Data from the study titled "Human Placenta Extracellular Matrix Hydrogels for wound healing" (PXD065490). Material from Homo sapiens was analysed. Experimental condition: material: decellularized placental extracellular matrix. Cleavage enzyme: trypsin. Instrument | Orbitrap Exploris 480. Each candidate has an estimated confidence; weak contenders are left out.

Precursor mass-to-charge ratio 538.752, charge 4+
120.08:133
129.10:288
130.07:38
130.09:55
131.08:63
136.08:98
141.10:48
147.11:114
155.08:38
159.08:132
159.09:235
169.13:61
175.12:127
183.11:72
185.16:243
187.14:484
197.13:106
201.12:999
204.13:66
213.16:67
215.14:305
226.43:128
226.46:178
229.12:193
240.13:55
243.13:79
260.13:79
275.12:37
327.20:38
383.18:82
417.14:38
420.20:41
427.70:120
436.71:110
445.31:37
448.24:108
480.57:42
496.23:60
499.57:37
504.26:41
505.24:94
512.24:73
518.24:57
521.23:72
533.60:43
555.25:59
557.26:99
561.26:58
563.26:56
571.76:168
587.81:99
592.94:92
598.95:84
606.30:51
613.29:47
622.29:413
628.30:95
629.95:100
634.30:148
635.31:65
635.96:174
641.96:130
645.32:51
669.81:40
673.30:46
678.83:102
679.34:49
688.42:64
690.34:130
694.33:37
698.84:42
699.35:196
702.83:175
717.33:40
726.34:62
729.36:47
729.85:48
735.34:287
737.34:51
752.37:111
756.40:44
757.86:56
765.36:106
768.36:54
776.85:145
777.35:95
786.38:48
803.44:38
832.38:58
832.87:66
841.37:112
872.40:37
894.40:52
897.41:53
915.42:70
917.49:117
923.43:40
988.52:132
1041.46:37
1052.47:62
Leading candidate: DLELETNGRDHHTADLC[Carbamidomethyl]R (prob. 99%)
Modified residues: carbamidomethylation on C17 | Elemental formula: C86H138N30O33S | Bond coverage: 13 of 17 | Order not fixed by the main ion series: D1-L2, N7-G8, R9-D10, L16-C17
Marked peaks: {"175.12": "y1", "448.24": "y3", "563.26": "y4", "634.30": "y5", "735.34": "y6", "436.71": "y7 2+", "505.24": "y8 2+", "726.34": "y12 2+", "776.85": "y13 2+", "518.24": "y13 3+", "841.37": "y14 2+", "561.26": "y14 3+", "598.95": "y15 3+", "641.96": "y16 3+", "229.12": "b2", "872.40": "b8", "717.33": "y6-H2O", "427.70": "y7-H2O 2+", "496.23": "y8-H2O 2+", "832.38": "y14-H2O 2+", "832.87": "y14-NH3 2+", "786.38": "b14-H2O 2+", "201.12": "a2"}